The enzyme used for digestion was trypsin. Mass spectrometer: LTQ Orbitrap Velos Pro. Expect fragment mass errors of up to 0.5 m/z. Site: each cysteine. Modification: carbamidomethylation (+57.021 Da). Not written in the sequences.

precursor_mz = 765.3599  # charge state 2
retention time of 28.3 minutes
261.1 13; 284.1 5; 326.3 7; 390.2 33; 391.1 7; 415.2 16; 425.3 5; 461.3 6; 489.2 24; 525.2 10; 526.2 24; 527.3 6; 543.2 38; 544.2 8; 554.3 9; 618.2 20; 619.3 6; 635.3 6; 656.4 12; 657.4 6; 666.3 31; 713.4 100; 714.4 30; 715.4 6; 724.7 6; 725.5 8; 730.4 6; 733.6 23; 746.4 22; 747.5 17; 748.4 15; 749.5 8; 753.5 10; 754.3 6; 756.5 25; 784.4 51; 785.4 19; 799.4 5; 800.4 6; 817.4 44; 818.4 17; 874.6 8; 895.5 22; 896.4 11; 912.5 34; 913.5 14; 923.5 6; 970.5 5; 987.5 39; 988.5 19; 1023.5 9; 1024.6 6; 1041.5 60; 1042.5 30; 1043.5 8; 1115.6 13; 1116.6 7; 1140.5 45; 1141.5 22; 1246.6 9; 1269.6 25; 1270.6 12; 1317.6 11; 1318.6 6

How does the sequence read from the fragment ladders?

Precursor at m/z 765.3599 and 2+, hence neutral mass 1528.705 Da.

y series | from C-terminus | start H2O + H+ (19.018):
y 284.1: +265.1 = perhaps H + K/Q (order unknown)
y 415.2: +131.1 = M
y 543.2: +128.0 = K/Q
y 656.4: +113.2 = L/I
y 713.4: +57.0 = G
y 784.4: +71.0 = A
y 912.5: +128.1 = K/Q
y 1041.5: +129.0 = E
y 1140.5: +99.0 = V
y 1269.6: +129.1 = E
Spacing between the final y ion and MH+: 260.1 = perhaps E + M, or F + L/I, or L/I + M(+15.99), or P + Y (order unknown)

The b ladder begins at 1.007 (a proton) and is read from the N-terminus:
b2 261.1: +260.1 = perhaps E + M, or F + L/I, or L/I + M(+15.99), or P + Y (order unknown)
b3 390.2: +129.1 = E
b4 489.2: +99.0 = V
b5 618.2: +129.0 = E
b6 746.4: +128.2 = K/Q
b7 817.4: +71.0 = A
b8 874.6: +57.2 = G
b9 987.5: +112.9 = L/I
b10 1115.6: +128.1 = K/Q
b11 1246.6: +131.0 = M
b12 1317.6: +71.0 = A
MH+ minus water minus the last b ion: 194.1 = perhaps G + H, or P + P (order unknown)

What the steps support is (260.1 Da)EVE(K/Q)AGL(K/Q)MA(194.1 Da); they leave the rest open. Each L may be isoleucine.

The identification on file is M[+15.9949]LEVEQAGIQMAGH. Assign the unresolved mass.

- M[+15.9949]L: calculated 260.119, observed 260.1
- GH: calculated 194.080, observed 194.1
The peptide's calculated mass is 1528.701 Da.

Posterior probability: 99%
Fragment matches: {"y7": 713.4, "y10": 1041.5, "y8": 784.4, "y11": 1140.5, "b7": 817.4, "b9": 987.5, "y5": 543.2, "y9": 912.5, "b3": 390.2, "y10+i": 1042.5, "y7+i": 714.4, "y12": 1269.6, "p-H2O^2": 756.5, "y5-NH3": 526.2, "b4": 489.2, "y9-NH3": 895.5, "y11+i": 1141.5, "b6": 746.4, "b5": 618.2, "y8+i": 785.4, "b9+i": 988.5, "b7+i": 818.4, "y4": 415.2, "y9+i": 913.5, "b10": 1115.6, "b2": 261.1, "y6": 656.4, "y12+i": 1270.6, "b12": 1317.6, "y9-NH3+i": 896.4, "y5-H2O": 525.2, "y10-H2O": 1023.5, "b11": 1246.6, "y5+i": 544.2, "b8": 874.6, "b3+i": 391.1, "b10+i": 1116.6, "y6+i": 657.4, "b12+i": 1318.6, "b7-NH3": 800.4, "b5+i": 619.3, "y5-NH3+i": 527.3, "a4": 461.3, "y12^2": 635.3, "y3": 284.1, "b9-NH3": 970.5, "b7-H2O": 799.4}